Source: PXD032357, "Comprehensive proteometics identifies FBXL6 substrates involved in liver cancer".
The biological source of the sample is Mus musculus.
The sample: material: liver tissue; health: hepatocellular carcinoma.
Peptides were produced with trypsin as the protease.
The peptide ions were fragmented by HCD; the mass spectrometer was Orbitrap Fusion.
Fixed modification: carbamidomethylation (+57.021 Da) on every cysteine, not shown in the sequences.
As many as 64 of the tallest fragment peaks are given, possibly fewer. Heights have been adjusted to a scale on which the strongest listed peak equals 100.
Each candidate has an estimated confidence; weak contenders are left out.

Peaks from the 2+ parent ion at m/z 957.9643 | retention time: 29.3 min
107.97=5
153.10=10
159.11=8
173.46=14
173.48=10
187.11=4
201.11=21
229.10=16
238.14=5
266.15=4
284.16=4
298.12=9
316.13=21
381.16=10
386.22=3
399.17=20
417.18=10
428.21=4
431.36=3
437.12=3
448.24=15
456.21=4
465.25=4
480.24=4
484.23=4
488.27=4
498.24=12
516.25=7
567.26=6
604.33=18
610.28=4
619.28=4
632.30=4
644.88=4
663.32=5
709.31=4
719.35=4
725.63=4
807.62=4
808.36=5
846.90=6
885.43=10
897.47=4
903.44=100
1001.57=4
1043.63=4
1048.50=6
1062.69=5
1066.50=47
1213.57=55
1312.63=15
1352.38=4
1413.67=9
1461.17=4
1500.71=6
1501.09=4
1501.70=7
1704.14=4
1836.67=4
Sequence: SVPMSTVFYPSDGVATEK (secure, 99%)
Mods: none
Precursor error: +3.1 ppm
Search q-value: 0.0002
Species: Mus musculus
Residues the ladder does not order: S1-V2, P10-S11, G13-V14, A15-K18
Labelled peaks:
m/z 448.24: y4
m/z 604.33: y6
m/z 719.35: y7
m/z 903.44: y9
m/z 1066.50: y10
m/z 1213.57: y11
m/z 1312.63: y12
m/z 1413.67: y13
m/z 1500.71: y14
m/z 187.11: b2
m/z 284.16: b3
m/z 885.43: y9-H2O
m/z 1048.50: y10-H2O
m/z 266.15: b3-H2O
m/z 159.11: a2
m/z 201.11: int(PM-CO)
m/z 229.10: int(PM)
m/z 298.12: int(PMS-H2O)
m/z 316.13: int(PMS)
m/z 417.18: int(PMST)
m/z 456.21: int(PSDGV)
m/z 516.25: int(PMSTV)
m/z 1501.70: y14 isotope